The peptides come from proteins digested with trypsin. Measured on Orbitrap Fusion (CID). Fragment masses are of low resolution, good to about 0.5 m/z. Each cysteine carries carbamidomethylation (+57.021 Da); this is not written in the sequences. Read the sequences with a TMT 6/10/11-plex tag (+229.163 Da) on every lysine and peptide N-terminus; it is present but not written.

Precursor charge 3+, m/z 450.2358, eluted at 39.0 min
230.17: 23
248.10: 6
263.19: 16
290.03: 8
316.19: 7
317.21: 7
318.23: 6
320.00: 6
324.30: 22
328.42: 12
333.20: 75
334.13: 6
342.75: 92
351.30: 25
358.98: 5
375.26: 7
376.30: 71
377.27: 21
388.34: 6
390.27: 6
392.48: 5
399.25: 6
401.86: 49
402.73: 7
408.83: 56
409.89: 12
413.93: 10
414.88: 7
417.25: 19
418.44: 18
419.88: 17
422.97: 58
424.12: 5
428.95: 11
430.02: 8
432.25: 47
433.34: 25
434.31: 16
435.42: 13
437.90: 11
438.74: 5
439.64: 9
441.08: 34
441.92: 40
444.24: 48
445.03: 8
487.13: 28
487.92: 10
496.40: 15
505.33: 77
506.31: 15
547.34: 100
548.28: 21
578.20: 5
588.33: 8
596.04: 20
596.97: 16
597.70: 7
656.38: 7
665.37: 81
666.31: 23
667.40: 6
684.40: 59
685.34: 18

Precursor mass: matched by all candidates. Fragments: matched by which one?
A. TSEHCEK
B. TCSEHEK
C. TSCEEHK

TSEHCEK, candidate A.

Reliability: 99%
Identified fragments: 547.34 [b(3)] | 342.75 [b(4)++] | 665.37 [y(3)] | 505.33 [y(2)] | 333.20 [y(3)++] | 376.30 [y(1)] | 684.40 [b(4)] | 422.97 [b(5)++] | 401.86 [y(4)++] | 444.24 [parent-H2O+++] | 666.31 [y(3) isotope] | 377.27 [y(1) isotope] | 548.28 [b(3) isotope] | 685.34 [b(4) isotope] | 506.31 [y(2) isotope] | 390.27 [a(2)]